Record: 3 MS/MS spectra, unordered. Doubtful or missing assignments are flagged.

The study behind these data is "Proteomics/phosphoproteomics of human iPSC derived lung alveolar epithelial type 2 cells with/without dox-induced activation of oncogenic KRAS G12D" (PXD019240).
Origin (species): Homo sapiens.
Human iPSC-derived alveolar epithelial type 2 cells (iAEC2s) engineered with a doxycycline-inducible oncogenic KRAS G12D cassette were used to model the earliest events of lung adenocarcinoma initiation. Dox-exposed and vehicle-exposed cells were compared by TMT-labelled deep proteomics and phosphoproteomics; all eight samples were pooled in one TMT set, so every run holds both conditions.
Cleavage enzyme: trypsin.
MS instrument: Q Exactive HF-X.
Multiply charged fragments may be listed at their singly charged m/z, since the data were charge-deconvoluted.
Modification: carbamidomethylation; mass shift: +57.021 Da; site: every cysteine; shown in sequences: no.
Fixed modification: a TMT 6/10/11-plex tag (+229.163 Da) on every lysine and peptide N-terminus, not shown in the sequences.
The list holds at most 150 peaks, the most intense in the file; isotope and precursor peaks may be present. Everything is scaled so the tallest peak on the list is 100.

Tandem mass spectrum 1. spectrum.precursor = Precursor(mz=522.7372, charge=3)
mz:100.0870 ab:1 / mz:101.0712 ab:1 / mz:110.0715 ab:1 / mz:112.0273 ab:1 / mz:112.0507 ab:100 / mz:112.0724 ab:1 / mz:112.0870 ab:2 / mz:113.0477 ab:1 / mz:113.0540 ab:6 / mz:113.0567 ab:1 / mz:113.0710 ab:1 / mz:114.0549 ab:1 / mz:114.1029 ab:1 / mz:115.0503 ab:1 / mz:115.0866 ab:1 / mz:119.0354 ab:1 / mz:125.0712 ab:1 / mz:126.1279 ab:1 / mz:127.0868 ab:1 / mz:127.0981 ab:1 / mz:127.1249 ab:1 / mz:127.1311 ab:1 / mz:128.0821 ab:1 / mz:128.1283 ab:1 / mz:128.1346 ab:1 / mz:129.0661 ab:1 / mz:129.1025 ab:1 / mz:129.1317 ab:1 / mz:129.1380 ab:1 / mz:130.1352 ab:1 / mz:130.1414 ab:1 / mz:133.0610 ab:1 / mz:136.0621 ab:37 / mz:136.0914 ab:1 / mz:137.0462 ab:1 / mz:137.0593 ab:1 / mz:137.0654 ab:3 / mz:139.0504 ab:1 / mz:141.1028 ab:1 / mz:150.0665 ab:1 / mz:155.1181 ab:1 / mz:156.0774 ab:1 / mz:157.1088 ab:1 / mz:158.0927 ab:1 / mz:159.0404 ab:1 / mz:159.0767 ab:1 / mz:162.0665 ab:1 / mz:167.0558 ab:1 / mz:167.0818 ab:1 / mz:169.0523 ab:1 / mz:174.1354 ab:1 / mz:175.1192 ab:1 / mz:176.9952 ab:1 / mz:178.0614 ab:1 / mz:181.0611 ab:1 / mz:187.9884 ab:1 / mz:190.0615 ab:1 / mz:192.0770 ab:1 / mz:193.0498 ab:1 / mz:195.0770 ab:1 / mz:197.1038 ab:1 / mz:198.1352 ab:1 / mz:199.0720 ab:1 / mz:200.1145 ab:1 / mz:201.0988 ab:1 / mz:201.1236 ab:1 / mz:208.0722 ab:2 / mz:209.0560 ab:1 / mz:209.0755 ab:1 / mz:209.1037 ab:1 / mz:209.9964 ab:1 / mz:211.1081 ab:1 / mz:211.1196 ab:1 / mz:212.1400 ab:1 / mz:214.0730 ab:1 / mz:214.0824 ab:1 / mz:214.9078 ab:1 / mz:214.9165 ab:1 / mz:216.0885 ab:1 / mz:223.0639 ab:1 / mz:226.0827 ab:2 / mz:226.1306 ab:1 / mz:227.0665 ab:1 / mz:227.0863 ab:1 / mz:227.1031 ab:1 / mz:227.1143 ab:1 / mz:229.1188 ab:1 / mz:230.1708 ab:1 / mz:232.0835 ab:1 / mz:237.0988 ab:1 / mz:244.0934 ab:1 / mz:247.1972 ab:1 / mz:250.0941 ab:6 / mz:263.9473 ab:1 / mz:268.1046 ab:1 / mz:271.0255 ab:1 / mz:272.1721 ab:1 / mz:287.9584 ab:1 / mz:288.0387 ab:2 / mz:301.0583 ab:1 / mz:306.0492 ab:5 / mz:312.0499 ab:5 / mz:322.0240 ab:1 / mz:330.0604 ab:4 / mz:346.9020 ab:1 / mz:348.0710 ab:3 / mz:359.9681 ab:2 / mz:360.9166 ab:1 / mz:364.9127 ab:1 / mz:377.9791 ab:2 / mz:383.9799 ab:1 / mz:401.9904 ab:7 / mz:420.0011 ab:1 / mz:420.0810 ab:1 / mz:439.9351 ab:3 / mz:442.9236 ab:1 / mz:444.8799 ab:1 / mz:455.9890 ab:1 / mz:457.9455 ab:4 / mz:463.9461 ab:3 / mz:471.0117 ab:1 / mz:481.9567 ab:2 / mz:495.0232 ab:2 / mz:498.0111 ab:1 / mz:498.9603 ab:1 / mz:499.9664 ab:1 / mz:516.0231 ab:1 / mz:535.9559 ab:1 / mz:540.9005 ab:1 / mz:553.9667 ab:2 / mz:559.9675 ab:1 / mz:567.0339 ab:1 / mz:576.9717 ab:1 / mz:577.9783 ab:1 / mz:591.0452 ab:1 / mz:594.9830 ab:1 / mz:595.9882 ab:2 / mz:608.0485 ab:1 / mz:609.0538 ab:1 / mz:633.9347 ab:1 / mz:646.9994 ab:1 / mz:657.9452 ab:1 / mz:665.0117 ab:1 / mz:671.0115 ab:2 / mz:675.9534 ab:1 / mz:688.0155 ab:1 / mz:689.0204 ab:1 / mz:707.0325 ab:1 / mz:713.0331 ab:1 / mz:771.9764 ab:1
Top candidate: no reliable match
Observed mass: 1565.190 Da

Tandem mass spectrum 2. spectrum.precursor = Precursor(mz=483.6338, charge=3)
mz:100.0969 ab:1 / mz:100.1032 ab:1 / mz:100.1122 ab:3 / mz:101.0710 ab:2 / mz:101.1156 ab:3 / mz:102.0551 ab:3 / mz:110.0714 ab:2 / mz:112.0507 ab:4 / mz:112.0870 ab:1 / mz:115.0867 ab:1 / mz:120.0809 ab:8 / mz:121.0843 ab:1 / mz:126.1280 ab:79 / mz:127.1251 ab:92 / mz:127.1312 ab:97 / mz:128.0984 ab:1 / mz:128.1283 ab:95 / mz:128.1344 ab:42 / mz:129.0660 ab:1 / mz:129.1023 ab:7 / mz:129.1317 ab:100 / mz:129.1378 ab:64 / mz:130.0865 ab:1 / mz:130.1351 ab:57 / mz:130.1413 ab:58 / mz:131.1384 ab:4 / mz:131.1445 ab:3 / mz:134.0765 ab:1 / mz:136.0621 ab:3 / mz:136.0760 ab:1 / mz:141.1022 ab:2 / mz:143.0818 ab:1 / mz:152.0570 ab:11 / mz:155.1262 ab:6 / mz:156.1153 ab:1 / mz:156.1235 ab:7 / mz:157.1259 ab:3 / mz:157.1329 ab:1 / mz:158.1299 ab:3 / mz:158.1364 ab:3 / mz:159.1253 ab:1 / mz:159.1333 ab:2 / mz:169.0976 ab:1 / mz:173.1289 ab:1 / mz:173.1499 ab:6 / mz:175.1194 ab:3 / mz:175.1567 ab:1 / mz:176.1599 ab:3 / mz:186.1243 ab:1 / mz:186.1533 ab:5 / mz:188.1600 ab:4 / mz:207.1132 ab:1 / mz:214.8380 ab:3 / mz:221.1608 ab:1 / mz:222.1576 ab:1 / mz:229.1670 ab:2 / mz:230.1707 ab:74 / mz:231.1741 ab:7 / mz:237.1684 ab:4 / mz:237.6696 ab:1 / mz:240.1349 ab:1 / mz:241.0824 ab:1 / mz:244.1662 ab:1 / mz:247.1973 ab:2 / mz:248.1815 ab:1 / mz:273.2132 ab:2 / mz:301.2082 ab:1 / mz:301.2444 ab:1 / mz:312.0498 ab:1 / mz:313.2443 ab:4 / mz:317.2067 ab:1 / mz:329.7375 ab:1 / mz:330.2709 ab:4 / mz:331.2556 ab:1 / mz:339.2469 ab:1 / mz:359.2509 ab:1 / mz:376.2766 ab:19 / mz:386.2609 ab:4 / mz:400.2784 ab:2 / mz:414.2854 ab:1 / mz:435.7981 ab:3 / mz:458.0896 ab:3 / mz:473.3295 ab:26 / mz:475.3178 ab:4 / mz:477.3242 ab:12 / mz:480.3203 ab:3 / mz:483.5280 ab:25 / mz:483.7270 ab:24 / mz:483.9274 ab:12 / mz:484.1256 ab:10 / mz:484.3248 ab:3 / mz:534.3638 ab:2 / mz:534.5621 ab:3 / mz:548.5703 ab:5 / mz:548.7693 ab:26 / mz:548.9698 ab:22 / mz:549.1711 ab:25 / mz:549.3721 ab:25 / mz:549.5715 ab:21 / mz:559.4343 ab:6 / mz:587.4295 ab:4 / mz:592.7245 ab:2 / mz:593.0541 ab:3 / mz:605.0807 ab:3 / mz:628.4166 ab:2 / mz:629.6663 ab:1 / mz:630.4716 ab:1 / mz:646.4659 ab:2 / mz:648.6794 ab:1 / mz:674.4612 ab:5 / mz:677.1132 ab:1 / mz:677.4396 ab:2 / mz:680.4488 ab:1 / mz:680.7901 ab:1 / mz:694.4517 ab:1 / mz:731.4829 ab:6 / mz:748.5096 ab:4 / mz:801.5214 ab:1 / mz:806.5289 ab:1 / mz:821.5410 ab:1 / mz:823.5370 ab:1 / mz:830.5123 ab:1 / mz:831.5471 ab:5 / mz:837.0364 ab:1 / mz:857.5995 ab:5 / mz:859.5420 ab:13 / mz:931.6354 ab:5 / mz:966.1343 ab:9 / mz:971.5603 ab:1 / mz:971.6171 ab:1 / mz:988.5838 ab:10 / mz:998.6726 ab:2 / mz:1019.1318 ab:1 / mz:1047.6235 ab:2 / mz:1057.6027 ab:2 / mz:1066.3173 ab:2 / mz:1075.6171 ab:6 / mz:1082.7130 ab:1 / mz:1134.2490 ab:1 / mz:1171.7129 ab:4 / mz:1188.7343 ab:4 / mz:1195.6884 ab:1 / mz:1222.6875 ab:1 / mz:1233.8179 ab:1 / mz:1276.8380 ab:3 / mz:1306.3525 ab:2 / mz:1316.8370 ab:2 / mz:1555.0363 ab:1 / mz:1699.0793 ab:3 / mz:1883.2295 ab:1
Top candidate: KSGGGMPK (0.45) or something unlisted (0.55)
Observed mass: 1447.880 Da
Peak assignments:
129.13 reporter ion
127.13 reporter ion
128.13 reporter ion
127.13 reporter ion
126.13 reporter ion
230.17 tag ion
129.14 reporter ion
130.14 reporter ion
130.14 reporter ion
128.13 reporter ion
473.33 y2
376.28 y1
231.17 tag ion isotope
559.43 a1
731.48 b3
674.46 b2
131.14 reporter ion
587.43 b1
237.17 y2 2+
131.14 reporter ion
646.47 a2
359.25 y1-NH3
237.67 y2 2+ isotope

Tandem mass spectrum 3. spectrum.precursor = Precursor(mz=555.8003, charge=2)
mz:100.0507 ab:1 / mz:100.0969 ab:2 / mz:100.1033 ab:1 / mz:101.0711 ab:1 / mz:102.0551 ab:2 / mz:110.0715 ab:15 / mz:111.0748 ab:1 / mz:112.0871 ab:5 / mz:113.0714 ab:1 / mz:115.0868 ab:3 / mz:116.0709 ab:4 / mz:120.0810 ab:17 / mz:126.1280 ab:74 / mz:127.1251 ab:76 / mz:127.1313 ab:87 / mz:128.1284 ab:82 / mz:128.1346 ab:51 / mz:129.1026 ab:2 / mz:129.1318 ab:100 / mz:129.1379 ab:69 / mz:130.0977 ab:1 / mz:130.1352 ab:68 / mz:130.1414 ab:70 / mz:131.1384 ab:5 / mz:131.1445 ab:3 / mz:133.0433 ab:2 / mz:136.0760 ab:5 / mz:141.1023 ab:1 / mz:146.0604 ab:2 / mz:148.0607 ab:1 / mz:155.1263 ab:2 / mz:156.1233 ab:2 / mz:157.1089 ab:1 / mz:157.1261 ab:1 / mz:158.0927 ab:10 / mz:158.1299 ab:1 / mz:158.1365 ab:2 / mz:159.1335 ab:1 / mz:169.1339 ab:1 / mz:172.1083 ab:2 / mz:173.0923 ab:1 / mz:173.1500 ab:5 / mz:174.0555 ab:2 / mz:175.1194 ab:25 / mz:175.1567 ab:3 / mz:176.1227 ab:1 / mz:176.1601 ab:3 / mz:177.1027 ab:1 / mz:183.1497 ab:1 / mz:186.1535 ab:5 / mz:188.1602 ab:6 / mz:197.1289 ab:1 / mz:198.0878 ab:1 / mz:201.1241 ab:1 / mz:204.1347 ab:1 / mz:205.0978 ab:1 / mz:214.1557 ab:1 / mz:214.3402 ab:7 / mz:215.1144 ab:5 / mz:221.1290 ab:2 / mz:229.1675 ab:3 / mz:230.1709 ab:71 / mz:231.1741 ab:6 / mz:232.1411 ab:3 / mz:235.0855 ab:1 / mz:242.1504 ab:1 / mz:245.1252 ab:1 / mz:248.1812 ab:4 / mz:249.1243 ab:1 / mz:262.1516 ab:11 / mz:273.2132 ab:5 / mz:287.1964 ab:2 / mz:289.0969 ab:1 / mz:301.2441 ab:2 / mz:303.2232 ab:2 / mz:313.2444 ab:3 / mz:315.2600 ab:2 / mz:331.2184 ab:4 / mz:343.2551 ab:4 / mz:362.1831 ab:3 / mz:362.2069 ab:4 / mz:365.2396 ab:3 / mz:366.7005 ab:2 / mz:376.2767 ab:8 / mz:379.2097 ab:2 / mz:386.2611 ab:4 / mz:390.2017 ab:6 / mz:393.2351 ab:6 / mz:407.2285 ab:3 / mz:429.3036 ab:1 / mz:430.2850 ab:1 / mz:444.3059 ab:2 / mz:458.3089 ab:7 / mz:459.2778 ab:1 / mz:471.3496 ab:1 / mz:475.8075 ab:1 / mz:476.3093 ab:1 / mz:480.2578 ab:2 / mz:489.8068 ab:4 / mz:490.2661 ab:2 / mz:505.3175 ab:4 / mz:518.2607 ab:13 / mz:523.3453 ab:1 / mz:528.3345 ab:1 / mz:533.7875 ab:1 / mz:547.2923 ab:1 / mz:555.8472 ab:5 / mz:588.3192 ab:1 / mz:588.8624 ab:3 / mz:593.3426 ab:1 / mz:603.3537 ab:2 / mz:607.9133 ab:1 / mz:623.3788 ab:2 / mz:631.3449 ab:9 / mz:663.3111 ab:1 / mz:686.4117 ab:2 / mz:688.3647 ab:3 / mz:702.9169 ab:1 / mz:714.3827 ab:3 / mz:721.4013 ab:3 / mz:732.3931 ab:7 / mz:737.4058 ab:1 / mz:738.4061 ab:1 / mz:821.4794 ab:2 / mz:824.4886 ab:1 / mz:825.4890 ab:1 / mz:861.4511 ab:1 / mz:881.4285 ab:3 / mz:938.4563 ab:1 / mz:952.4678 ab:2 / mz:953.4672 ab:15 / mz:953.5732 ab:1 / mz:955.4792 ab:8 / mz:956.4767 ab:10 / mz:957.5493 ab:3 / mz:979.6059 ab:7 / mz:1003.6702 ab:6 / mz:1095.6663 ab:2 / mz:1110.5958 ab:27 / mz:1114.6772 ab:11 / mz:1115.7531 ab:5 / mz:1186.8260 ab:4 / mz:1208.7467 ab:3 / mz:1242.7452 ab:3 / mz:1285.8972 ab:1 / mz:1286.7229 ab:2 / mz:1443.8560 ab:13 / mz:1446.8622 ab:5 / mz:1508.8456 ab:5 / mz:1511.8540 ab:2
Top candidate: CQLTFGR (0.85) or something unlisted (0.15)
PTMs: only the fixed ones; Monoisotopic mass: 1109.5855 Da; Protein: PR domain zinc finger protein 15 (PRDM15, P57071); Observed mass: 1109.586 Da
Peak assignments:
129.13 reporter ion
127.13 reporter ion
128.13 reporter ion
127.13 reporter ion
126.13 reporter ion
230.17 tag ion
130.14 reporter ion
129.14 reporter ion
130.14 reporter ion
128.13 reporter ion
1110.60 p
175.12 y1
120.08 imm(F)
518.26 b2
158.09 y1-NH3
631.34 b3
732.39 b4
231.17 tag ion isotope
390.20 b1
131.14 reporter ion
112.09 imm(R-NH3)
215.11 y2-NH3
362.21 a1
232.14 y2
131.14 reporter ion
714.38 b4-H2O
721.40 y6
362.18 y3-NH3
379.21 y3
480.26 y4
490.27 a2
133.04 imm(C(cam))
603.35 a3
157.11 y1-H2O
861.45 b5-H2O
593.34 y5
101.07 imm(Q)
176.12 y1 isotope
547.29 p-NH3 2+